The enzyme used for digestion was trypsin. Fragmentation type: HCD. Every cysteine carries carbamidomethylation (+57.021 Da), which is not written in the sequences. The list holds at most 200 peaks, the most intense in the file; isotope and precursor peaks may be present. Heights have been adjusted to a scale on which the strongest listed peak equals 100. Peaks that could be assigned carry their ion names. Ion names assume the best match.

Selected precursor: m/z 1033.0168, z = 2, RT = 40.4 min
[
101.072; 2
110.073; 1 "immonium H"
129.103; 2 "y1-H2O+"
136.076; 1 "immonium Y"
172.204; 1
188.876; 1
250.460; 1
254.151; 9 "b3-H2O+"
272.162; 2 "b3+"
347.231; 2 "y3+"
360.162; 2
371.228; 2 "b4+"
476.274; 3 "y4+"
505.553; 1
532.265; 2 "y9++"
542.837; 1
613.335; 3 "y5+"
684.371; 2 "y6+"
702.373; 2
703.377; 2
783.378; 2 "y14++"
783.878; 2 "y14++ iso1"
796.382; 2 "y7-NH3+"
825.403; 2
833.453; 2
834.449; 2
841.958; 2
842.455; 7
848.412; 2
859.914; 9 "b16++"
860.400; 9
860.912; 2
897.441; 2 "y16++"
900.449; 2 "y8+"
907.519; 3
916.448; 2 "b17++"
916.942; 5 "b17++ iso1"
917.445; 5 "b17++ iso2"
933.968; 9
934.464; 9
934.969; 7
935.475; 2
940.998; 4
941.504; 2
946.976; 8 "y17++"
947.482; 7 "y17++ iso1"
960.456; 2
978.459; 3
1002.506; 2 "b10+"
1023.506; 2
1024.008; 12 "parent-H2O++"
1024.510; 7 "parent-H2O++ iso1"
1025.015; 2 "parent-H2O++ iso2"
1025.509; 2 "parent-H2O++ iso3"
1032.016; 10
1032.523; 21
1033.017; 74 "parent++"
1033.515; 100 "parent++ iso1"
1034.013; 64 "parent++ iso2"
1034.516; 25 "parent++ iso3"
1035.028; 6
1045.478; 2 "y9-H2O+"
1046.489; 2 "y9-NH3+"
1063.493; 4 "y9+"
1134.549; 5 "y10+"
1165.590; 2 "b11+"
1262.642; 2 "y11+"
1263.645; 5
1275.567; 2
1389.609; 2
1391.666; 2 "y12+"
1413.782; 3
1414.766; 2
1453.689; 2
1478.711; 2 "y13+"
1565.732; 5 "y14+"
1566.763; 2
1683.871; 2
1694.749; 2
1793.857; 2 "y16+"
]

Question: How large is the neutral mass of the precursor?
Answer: (m/z − 1.00728) × 2 = 2064.019 Da.

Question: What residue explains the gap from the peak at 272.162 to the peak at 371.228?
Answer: Spacing 99.066 -> valine (V), residue mass 99.068.

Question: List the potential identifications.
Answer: ATVVESSEKAYSEAHEISK
Assignment confidence: almost certain, 99%
Alternative assignments: none

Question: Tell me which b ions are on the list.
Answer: b3, b4, b10, b11, b16 and b17.

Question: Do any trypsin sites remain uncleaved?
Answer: 1 (after K9).

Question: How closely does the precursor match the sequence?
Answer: m/z calculated: 1033.0078. Resulting error: +8.7 ppm.

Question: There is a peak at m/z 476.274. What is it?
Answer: Peak at m/z 476.274, assigned y4+: the last 4 residues (EISK), charge 1+.